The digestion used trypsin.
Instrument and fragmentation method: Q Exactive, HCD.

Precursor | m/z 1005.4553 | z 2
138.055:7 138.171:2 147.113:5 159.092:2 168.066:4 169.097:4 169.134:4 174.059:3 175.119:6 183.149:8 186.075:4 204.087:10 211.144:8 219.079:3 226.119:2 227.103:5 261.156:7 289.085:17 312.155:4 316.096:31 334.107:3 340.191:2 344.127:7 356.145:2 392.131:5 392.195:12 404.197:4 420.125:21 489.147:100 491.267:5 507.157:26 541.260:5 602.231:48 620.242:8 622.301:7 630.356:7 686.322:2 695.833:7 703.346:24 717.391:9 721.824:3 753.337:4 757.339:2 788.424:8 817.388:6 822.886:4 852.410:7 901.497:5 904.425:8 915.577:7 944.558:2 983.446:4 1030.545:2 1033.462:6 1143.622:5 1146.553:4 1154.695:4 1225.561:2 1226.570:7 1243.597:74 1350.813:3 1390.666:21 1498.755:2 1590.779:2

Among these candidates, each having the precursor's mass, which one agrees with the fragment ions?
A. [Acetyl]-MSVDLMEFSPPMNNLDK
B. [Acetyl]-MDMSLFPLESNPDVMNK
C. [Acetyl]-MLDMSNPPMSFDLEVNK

B = [Acetyl]-MDMSLFPLESNPDVMNK. b and y ions matched: 2 for A, 19 for B and 7 for C.

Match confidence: 99%
Peak identities:
- y1 +K, 147.113
- y2 +N, 261.156
- y3 +M, 392.195
- y4 +V, 491.267
- y6 +PD, 703.346
- y7 +N, 817.388
- y8 +S, 904.425
- y9 +E, 1033.462
- y10 +L, 1146.553
- y11 +P, 1243.597
- y11(2+), 622.301
- y12 +F, 1390.666
- y12(2+), 695.833
- y14 +SL, 1590.779
- b1 +[Acetyl]-M, 174.059
- b2 +D, 289.085
- b3 +M, 420.125
- b4 +S, 507.157
- b5 +L, 620.242
- y6-17, 686.322
- y11-17, 1226.570
- y15-18(2+), 852.410
- b4-18, 489.147
- b5-18, 602.231
- a3, 392.131
- int PL-28, 183.149
- int PL, 211.144
- int MS, 219.079
- int PDV, 312.155
- int DMS-18, 316.096
- int DMS, 334.107
- int PLESN, 541.260